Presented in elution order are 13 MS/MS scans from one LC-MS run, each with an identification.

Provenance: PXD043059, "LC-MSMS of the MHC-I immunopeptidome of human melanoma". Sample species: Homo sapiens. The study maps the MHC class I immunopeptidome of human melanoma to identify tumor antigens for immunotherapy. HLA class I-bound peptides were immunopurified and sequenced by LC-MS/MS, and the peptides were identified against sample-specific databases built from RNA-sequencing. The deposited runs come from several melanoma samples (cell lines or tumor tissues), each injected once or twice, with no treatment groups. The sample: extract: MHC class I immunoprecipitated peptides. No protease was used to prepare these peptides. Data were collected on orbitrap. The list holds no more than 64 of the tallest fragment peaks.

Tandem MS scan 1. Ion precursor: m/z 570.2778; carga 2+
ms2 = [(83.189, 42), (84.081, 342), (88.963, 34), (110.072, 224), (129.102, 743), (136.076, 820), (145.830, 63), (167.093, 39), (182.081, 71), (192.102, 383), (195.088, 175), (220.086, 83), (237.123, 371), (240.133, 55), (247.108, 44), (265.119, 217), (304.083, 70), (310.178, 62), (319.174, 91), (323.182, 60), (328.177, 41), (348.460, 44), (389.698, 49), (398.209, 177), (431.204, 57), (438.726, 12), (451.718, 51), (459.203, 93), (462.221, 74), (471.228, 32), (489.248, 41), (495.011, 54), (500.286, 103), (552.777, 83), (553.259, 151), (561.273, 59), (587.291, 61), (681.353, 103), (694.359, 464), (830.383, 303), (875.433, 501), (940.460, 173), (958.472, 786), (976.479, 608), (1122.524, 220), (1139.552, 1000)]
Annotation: y_1 +Y = 182.081, y_2 +K = 310.178, y_4 +NE = 553.259, y_5 +K = 681.353, y_7 +GH = 875.433, y_8 +T = 976.479, b_2 +YT = 265.119, b_4 +GH = 459.203, b_5 +K = 587.291, b_7 +NE = 830.383, b_8 +K = 958.472, b_2-H2O = 247.108, b_8-H2O = 940.460, b_8-NH3 2+ = 471.228, a_2 = 237.123, a_4 = 431.204, p-H2O 2+ = 561.273, p = 1139.552, internal GH-CO = 167.093, internal GH = 195.088, internal GHK = 323.182, internal KNEK = 500.286, imm(K-NH3) = 84.081, imm(H) = 110.072, imm(Y) = 136.076
Best candidate: YTGHKNEKY
Confidence in the match: 0.99
Theoretical neutral mass: 1138.5407 Da

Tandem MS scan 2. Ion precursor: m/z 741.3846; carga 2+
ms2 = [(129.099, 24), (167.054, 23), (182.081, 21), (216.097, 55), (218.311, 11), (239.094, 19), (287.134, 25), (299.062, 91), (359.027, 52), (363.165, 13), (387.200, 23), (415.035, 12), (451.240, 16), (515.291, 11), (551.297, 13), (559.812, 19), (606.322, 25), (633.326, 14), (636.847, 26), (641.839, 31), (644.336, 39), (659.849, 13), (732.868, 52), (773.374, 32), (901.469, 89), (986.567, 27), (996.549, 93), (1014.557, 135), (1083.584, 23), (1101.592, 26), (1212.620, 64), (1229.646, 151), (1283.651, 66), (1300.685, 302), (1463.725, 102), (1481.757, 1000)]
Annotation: y_1 +Y = 182.081, b_3 +RTE = 387.200, b_4 +K = 515.291, b_5 +E = 644.336, b_6 +E = 773.374, b_7 +K = 901.469, b_7 2+ = 451.240, b_8 +L = 1014.557, b_9 +S = 1101.592, b_9 2+ = 551.297, b_10 +Q = 1229.646, b_11 +A = 1300.685, y_3-H2O = 363.165, b_8-H2O = 996.549, b_9-H2O = 1083.584, b_10-NH3 = 1212.620, b_10-H2O 2+ = 606.322, b_11-NH3 = 1283.651, b_11-H2O 2+ = 641.839, a_8 = 986.567, p-NH3 2+ = 732.868, p = 1481.757, internal SQ = 216.097, internal SQA = 287.134
Best candidate: RTEKEEKLSQAY
Confidence in the match: 0.99
Theoretical neutral mass: 1480.7522 Da
Taxon: Homo sapiens

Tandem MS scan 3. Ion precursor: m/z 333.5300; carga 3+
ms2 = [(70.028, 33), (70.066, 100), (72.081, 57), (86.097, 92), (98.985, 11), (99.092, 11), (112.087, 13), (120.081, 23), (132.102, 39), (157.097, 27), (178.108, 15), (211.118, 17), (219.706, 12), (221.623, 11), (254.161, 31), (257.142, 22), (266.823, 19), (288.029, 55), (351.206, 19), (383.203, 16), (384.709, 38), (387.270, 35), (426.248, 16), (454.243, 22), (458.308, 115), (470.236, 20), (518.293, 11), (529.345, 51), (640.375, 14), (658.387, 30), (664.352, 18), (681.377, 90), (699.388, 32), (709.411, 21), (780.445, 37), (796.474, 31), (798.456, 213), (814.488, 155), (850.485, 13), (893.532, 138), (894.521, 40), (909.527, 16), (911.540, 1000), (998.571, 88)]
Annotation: y_1 +L = 132.102, y_3 +RV = 387.270, y_4 +A = 458.308, y_5 +A = 529.345, y_6 +E = 658.387, y_7 +R = 814.488, y_8 +P = 911.540, b_4 = 470.236, b_7 2+ +AAR = 384.709, y_6-H2O = 640.375, y_7-H2O = 796.474, y_8-H2O = 893.532, y_8-NH3 = 894.521, a_2 = 157.097, p = 998.571, internal PR = 254.161, internal PRE = 383.203, internal PREA = 454.243, internal PREAAR = 681.377, imm(P) = 70.066, imm(V) = 72.081, imm(L/I) = 86.097, imm(R-NH3) = 112.087
Best candidate: SPREAARVL
Confidence in the match: 0.99
Theoretical neutral mass: 997.5669 Da
Taxon: Homo sapiens

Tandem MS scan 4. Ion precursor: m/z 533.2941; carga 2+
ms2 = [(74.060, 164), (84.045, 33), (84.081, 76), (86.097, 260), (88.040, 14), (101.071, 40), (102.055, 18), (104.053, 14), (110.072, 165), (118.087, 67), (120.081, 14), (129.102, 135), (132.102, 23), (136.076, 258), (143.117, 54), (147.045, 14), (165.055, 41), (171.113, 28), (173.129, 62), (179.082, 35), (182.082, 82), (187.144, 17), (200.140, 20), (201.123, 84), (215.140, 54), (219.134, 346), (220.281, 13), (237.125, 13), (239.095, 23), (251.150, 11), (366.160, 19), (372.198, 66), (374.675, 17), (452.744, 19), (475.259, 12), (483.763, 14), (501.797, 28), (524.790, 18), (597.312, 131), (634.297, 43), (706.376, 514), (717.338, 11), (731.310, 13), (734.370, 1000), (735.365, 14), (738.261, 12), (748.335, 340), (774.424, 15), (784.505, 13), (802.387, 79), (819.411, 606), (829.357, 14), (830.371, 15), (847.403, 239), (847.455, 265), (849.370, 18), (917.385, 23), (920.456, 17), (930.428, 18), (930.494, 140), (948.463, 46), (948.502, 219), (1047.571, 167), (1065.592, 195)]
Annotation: y_1 +V = 118.087, y_2 +T = 219.134, b_3 +SQR = 372.198, b_6 +PGA = 597.312, b_7 +H = 734.370, b_8 +L = 847.455, b_9 +T = 948.502, y_2-H2O = 201.123, b_7-NH3 = 717.338, b_9-H2O = 930.494, a_7 = 706.376, internal LT-CO = 187.144, internal LT = 215.140, internal HL = 251.150, imm(T) = 74.060, imm(Q-NH3) = 84.045, imm(L/I) = 86.097, imm(Q) = 101.071, imm(H) = 110.072
Best candidate: SQRPGAHLTV
Confidence in the match: 0.99
Theoretical neutral mass: 1064.5727 Da

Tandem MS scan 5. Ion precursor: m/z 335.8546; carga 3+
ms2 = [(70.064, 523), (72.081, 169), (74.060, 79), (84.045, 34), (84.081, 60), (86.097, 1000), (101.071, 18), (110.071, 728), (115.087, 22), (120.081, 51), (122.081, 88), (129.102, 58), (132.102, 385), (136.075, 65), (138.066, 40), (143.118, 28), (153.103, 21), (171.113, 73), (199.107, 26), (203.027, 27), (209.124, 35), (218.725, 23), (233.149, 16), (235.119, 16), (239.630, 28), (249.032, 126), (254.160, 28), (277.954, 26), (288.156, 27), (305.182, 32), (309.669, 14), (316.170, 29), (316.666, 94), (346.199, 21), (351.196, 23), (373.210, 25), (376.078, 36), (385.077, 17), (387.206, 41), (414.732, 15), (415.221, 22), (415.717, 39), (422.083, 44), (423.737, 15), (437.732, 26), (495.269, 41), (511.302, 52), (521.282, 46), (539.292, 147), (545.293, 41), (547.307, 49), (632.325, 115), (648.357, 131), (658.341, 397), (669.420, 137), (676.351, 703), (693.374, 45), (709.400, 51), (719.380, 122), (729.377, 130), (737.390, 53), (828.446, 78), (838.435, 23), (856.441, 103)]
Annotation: y_1 +L = 132.102, y_2 +T = 233.149, b_2 +HP = 235.119, b_4 2+ +RS = 239.630, b_5 2+ +P = 288.156, b_6 +T = 676.351, b_7 2+ +P = 387.206, b_8 2+ +T = 437.732, b_3-H2O = 373.210, b_6-H2O = 658.341, b_8-H2O = 856.441, a_6 = 648.357, internal PT-CO = 171.113, internal PT = 199.107, internal PR = 254.160, internal PRSPT = 539.292, imm(P) = 70.064, imm(T) = 74.060, imm(L/I) = 86.097, imm(H) = 110.071
Best candidate: HPRSPTPTL
Confidence in the match: 0.99
Theoretical neutral mass: 1004.5403 Da
Taxon: Homo sapiens

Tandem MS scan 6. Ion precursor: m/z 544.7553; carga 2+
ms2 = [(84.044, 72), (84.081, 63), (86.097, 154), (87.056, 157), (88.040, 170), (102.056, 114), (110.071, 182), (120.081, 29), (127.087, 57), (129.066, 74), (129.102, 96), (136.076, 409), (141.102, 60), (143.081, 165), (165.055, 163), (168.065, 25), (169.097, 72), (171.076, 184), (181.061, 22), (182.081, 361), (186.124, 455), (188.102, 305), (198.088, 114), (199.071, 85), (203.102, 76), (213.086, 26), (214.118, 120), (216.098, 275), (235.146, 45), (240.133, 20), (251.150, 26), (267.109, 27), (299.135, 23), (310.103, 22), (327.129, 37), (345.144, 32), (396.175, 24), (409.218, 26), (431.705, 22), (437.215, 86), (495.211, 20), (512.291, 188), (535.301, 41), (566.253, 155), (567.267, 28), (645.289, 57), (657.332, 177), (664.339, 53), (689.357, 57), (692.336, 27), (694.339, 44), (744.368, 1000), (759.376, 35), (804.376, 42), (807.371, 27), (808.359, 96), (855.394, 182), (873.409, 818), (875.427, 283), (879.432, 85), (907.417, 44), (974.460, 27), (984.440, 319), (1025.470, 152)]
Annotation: y_1 +Y = 182.081, y_5 = 657.332, y_6 +S = 744.368, y_7 +E = 873.409, y_8 +T = 974.460, b_2 +NT = 216.098, b_3 +E = 345.144, b_6 +SGR = 645.289, b_7 +Y = 808.359, b_8 +V = 907.417, y_7-H2O = 855.394, b_2-H2O = 198.088, b_2-NH3 = 199.071, b_3-H2O = 327.129, b_7-NH3 2+ = 396.175, a_1 = 87.056, a_2 = 188.102, a_8 = 879.432, imm(E-H2O) = 84.044, imm(E) = 102.056, imm(Y) = 136.076
Best candidate: NTESGRYVY
Confidence in the match: 0.99
Theoretical neutral mass: 1087.4934 Da
Taxon: Homo sapiens

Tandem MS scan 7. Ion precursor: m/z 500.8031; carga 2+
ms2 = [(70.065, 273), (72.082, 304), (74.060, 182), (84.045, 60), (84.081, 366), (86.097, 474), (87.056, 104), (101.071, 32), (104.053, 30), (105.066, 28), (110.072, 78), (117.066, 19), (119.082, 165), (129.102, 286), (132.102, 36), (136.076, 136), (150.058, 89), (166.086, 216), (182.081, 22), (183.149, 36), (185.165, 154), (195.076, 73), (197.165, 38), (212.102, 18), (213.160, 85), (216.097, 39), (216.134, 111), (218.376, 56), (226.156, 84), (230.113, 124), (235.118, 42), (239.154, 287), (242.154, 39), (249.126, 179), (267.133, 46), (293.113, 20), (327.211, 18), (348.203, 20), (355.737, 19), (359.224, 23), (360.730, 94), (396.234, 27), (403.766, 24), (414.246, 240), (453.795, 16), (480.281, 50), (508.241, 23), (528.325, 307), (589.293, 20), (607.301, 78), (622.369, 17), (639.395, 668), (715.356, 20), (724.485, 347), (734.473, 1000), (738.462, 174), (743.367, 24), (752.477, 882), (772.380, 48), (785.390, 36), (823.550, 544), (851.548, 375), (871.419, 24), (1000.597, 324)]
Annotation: y_1 +M = 150.058, y_2 +V = 249.126, b_3 +RVA = 327.211, b_4 +S = 414.246, b_6 +PK = 639.395, b_7 +L = 752.477, b_8 +V = 851.548, b_2-NH3 = 239.154, b_4-H2O = 396.234, b_6-NH3 = 622.369, b_7-H2O = 734.473, a_7 = 724.485, a_8 = 823.550, p = 1000.597, internal LV-CO = 185.165, internal LV = 213.160, internal PK = 226.156, imm(P) = 70.065, imm(V) = 72.082, imm(K-NH3) = 84.081, imm(L/I) = 86.097, imm(M) = 104.053
Best candidate: RVASPKLVM
Confidence in the match: 0.99
Theoretical neutral mass: 999.5899 Da
Taxon: Homo sapiens

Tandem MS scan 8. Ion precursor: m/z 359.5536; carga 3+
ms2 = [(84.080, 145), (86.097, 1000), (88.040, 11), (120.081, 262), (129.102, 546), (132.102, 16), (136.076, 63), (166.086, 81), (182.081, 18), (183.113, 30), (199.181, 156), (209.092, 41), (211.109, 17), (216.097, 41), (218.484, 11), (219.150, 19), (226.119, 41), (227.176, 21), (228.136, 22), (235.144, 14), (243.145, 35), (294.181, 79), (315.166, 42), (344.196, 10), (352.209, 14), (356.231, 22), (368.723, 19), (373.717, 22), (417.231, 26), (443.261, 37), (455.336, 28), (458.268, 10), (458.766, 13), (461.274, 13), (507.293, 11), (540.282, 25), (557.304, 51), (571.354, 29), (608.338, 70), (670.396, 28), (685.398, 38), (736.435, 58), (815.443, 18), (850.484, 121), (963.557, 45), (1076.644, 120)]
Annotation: y_1 +F = 166.086, y_2 +K = 294.181, y_4 +NV = 507.293, y_5 +T = 608.338, y_6 +K = 736.435, y_6 2+ = 368.723, y_7 +N = 850.484, y_8 +L = 963.557, b_2 +LL = 227.176, y_7-NH3 2+ = 417.231, a_2 = 199.181, p = 1076.644, internal TN = 216.097, internal LN = 228.136, internal NK = 243.145, internal TNV = 315.166, internal NKT = 344.196, internal LNK = 356.231, internal KTNV = 443.261, imm(K-NH3) = 84.080, imm(L/I) = 86.097, imm(F) = 120.081
Best candidate: LLNKTNVKF
Confidence in the match: 0.99
Theoretical neutral mass: 1075.6390 Da
Taxon: Homo sapiens

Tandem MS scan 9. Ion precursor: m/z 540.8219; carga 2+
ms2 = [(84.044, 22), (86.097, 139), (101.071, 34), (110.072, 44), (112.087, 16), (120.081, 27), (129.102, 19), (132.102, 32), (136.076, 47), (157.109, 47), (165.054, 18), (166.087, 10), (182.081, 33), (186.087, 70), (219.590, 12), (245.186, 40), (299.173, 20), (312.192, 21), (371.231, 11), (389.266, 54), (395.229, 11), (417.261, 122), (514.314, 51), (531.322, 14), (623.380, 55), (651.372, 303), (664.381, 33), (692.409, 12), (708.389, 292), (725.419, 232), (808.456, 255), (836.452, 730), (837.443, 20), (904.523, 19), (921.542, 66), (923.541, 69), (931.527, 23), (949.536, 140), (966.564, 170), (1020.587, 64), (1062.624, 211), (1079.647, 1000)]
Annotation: y_1 +L = 132.102, y_2 +L = 245.186, y_6 = 664.381, b_3 +RFL = 417.261, b_4 +P = 514.314, b_5 +H = 651.372, b_6 +G = 708.389, b_7 +Q = 836.452, b_8 +L = 949.536, b_8-H2O = 931.527, a_3 = 389.266, a_5 = 623.380, a_7 = 808.456, a_8 = 921.542, internal GQ = 186.087, internal GQL = 299.173, imm(Q-NH3) = 84.044, imm(L/I) = 86.097, imm(Q) = 101.071, imm(H) = 110.072, imm(R-NH3) = 112.087, imm(F) = 120.081
Best candidate: RFLPHGQLL
Confidence in the match: 0.99
Theoretical neutral mass: 1079.6240 Da
Taxon: Homo sapiens

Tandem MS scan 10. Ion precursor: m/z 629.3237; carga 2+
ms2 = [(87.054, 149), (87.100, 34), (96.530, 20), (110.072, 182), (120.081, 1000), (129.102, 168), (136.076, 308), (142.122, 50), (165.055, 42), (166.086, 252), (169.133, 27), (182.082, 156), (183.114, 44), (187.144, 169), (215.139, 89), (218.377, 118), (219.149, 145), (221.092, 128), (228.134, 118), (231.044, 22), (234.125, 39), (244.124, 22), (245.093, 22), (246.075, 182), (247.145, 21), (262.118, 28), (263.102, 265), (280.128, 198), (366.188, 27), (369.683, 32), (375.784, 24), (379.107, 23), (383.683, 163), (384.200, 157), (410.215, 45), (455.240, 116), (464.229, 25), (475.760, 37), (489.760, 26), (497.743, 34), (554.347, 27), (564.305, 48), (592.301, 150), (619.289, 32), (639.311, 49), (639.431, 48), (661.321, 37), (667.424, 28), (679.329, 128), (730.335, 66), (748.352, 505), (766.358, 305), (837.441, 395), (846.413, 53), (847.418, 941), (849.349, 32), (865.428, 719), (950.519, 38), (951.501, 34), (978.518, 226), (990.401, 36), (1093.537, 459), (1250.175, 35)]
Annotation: y_1 +F = 166.086, y_2 +N = 280.128, b_2 +VF = 247.145, b_3 +H = 384.200, b_4 +A = 455.240, b_5 +H = 592.301, b_6 +S = 679.329, b_7 +S = 766.358, b_7 2+ = 383.683, b_8 +V = 865.428, b_9 +L = 978.518, b_9 2+ = 489.760, y_2-H2O = 262.118, y_2-NH3 = 263.102, y_9-NH3 2+ = 497.743, b_3-H2O = 366.188, b_6-H2O = 661.321, b_7-H2O = 748.352, b_8-H2O = 847.418, a_2 = 219.149, a_5 = 564.305, a_9 = 950.519, internal LN = 228.134, imm(N) = 87.054, imm(H) = 110.072, imm(F) = 120.081
Best candidate: VFHAHSSVLNF
Confidence in the match: 0.99
Theoretical neutral mass: 1256.6302 Da
Taxon: Homo sapiens

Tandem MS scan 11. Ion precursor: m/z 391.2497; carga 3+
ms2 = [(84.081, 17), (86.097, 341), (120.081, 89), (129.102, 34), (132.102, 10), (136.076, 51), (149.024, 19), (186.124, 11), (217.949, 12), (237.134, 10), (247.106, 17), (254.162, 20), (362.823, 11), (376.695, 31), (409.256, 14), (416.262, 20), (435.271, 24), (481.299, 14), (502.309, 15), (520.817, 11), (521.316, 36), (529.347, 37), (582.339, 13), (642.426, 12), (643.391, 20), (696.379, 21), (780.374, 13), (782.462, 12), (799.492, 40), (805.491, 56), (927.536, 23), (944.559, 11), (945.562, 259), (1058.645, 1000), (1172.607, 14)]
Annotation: y_1 +L = 132.102, y_3 +RQ = 416.262, y_4 +I = 529.347, y_5 +I = 642.426, y_6 +Y = 805.491, y_7 2+ +R = 481.299, y_8 +P = 1058.645, b_5 = 643.391, b_8 2+ +IRQ = 520.817, y_7-NH3 = 944.559, y_8-NH3 2+ = 521.316, internal PR = 254.162, internal PRYIIR = 799.492, imm(L/I) = 86.097, imm(Y) = 136.076
Best candidate: IPRYIIRQL
Confidence in the match: 0.99
Theoretical neutral mass: 1170.7237 Da
Taxon: Homo sapiens

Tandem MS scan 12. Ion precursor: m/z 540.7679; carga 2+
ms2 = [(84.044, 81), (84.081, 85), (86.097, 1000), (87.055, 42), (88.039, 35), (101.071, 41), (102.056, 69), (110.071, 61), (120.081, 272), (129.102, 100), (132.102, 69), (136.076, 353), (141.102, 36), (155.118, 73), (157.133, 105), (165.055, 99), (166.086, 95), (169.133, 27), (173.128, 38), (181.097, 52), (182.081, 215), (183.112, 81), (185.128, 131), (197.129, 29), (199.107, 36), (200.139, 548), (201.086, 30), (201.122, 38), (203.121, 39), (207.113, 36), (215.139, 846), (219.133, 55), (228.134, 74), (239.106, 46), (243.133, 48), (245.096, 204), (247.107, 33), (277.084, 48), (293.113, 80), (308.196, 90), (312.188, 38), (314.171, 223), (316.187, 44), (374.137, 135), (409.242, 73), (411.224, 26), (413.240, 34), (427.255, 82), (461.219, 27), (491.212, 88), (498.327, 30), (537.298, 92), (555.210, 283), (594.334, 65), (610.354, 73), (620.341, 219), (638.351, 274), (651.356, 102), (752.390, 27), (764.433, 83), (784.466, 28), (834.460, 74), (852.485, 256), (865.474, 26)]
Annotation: y_1 +Y = 182.081, y_4 +PM[Oxidation]E = 555.210, b_2 +LA = 185.128, b_3 +E = 314.171, b_4 +L = 427.255, y_2-H2O = 293.113, y_4-CH4SO = 491.212, b_4-H2O = 409.242, a_2 = 157.133, internal PM[Oxidation]E = 374.137, internal AELV = 413.240, imm(E-H2O) = 84.044, imm(L/I) = 86.097, imm(E) = 102.056, imm(Y) = 136.076
Best candidate: LAELVPM[Oxidation]EY
Confidence in the match: 0.99
Theoretical neutral mass: 1079.5209 Da
Taxon: Homo sapiens

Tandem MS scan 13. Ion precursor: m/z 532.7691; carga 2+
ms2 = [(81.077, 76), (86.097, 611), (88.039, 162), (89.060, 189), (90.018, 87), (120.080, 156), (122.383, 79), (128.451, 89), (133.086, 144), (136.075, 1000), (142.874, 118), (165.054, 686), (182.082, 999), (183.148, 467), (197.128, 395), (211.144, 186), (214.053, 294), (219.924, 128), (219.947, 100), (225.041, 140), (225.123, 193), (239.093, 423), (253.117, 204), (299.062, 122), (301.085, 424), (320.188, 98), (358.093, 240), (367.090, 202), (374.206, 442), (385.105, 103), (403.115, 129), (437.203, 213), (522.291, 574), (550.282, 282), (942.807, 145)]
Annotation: y_1 +Y = 182.082, y_2 +A = 253.117, b_2 +[Gln->pyro-Glu]-QL = 225.123, b_4 +DP = 437.203, b_5 +I = 550.282, a_2 = 197.128, a_5 = 522.291, internal PIY = 374.206, imm(L/I) = 86.097, imm(D) = 88.039, imm(Y) = 136.075
Best candidate: [Gln->pyro-Glu]-QLDPIYVAY
Confidence in the match: 0.99
Theoretical neutral mass: 1063.5226 Da